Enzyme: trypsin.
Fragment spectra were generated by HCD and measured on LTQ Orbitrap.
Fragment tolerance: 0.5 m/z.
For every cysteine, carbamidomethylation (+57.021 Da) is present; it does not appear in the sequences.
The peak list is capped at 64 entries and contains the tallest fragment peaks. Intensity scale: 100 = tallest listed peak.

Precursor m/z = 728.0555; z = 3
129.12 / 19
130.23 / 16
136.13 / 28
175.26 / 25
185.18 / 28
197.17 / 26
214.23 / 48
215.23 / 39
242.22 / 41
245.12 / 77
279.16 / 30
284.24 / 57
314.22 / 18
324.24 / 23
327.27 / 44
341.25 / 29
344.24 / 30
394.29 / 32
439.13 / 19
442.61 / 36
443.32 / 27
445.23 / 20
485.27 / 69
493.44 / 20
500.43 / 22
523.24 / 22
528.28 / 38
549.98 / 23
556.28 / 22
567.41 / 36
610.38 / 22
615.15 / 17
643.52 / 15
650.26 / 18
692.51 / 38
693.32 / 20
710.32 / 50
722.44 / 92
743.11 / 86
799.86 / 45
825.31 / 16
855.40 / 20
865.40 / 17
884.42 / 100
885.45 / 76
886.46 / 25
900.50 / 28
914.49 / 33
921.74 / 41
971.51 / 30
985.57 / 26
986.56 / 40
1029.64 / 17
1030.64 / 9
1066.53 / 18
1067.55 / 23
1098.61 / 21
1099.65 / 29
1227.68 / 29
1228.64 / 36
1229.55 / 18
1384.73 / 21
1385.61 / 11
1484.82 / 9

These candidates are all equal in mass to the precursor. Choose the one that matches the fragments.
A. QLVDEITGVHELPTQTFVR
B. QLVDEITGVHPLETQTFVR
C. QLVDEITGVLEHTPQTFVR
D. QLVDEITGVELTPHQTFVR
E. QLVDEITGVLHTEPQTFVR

Answer: D

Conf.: confident
Ion assignments:
175.26  y1
214.23  a2
242.22  b2
324.24  b3-NH3
341.25  b3
394.29  y6^2
439.13  b4-NH3
493.44  y8^2
549.98  y9^2
567.41  b5-H2O
650.26  y5 or b12^2
692.51  y12^2
722.44  precursor-H2O^3
743.11  y13^2
799.86  y14^2
884.42  y7
921.74  y16^2
971.51  y17^2
985.57  y8
1066.53  b10-H2O
1098.61  y9
1227.68  y10
1484.82  y13